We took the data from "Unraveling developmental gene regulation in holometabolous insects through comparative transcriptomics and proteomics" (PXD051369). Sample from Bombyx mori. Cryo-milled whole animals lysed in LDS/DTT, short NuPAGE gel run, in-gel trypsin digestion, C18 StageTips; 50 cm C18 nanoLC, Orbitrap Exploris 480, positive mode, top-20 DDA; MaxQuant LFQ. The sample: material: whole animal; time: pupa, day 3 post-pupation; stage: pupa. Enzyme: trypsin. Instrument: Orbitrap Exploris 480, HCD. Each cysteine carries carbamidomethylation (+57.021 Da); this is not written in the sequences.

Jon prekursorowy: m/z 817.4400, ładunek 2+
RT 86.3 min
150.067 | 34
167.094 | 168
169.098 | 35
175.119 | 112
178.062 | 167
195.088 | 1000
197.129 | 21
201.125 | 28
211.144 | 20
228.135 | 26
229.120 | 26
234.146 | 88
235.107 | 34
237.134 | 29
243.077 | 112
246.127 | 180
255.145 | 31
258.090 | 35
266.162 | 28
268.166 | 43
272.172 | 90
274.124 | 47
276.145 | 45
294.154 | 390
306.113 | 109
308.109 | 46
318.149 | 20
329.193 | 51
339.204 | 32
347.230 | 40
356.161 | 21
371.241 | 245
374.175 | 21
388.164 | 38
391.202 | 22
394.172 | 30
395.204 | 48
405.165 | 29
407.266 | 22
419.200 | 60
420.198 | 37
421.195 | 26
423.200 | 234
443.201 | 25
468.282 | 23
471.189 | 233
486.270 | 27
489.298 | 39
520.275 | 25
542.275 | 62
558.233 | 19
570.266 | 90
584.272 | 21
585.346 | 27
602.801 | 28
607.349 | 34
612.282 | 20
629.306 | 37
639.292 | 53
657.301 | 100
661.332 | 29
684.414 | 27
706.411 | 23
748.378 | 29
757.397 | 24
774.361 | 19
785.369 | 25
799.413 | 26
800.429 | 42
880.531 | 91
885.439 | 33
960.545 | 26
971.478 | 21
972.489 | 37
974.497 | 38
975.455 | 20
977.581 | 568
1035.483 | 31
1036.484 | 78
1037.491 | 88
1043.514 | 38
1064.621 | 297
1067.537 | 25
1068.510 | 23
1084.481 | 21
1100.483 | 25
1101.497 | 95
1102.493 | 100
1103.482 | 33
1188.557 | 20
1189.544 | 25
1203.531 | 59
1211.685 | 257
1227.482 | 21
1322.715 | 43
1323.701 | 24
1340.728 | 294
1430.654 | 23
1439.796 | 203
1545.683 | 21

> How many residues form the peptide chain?
It contains 15 residues.

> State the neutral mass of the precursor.
Computed: 1632.865 Da. Method: (m/z − 1.00728) × 2.

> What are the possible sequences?
GHVEFSPPVVVDVPR (near certain)

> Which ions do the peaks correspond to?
{"167.09": "a2", "175.12": "y1", "195.09": "b2", "197.13": "int(PV)", "201.13": "int(VE-CO)", "229.12": "int(VE)", "235.11": "int(FS)", "237.13": "int(HV)", "255.15": "y2-NH3", "266.16": "a3", "272.17": "y2", "276.15": "b3-H2O", "294.15": "b3", "371.24": "y3", "395.20": "a4", "423.20": "b4", "486.27": "y4", "489.30": "y9++", "542.28": "a5", "570.27": "b5", "607.35": "int(PPVVVD)", "629.31": "a6", "639.29": "b6-H2O", "657.30": "b6", "684.41": "y6", "880.53": "y8", "960.55": "y9-NH3", "977.58": "y9", "1064.62": "y10", "1211.69": "y11", "1322.72": "y12-H2O", "1323.70": "y12-NH3", "1340.73": "y12", "1439.80": "y13"}

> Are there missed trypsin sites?
No, none.

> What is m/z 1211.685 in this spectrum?
The ion observed at m/z 1211.685 is y11. It represents the last 11 residues (FSPPVVVDVPR), charge 1+.

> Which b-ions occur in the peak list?
b2, b3, b4, b5 and b6.

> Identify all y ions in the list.
y1, y2, y3, y4, y6, y8, y9, y10, y11, y12 and y13.